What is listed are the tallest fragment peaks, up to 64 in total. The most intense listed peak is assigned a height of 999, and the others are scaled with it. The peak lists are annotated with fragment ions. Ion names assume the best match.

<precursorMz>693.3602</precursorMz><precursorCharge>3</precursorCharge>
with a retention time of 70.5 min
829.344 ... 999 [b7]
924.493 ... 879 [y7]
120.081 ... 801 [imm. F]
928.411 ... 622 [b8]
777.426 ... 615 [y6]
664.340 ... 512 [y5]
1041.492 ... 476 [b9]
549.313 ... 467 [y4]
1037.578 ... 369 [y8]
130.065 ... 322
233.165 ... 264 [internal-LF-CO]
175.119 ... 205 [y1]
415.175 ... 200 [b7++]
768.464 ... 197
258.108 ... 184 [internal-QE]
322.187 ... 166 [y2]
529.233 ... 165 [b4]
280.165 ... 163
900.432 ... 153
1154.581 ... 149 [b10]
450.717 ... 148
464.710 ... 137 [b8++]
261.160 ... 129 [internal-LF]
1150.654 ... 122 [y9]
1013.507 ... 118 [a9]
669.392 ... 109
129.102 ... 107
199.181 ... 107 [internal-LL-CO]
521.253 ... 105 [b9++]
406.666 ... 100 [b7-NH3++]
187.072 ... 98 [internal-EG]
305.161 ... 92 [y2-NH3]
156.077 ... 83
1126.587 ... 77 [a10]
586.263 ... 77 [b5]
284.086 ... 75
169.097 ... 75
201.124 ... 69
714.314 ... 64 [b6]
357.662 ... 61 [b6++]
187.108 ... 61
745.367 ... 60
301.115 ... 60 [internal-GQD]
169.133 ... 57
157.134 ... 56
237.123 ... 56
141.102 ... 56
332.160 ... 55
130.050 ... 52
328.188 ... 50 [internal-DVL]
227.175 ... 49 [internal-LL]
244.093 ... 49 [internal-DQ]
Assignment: RDQEGQDVLLFIDNIFR, very high, 99%
Share of listed intensity explained: 81% | Cleavages seen: 12 of 16 | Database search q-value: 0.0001 | Protein: ATP synthase F(1) complex catalytic subunit beta, mitochondrial (Atp5f1b, P56480) | Position in protein: 294-310 | Peptide ends: one end was not made by the enzyme | Order not shown by the fragments: R1-E4, N14-I15

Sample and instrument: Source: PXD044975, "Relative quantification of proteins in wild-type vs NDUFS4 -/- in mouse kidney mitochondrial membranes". Taxon: Mus musculus. The sample: material: kidney mitochondrial membranes; genotype: Ndufs4 knockout (-/-); health: Leigh syndrome model; time: age 4-5 weeks. The protease used was trypsin. MS instrument: Q Exactive HF | fragmentation: HCD.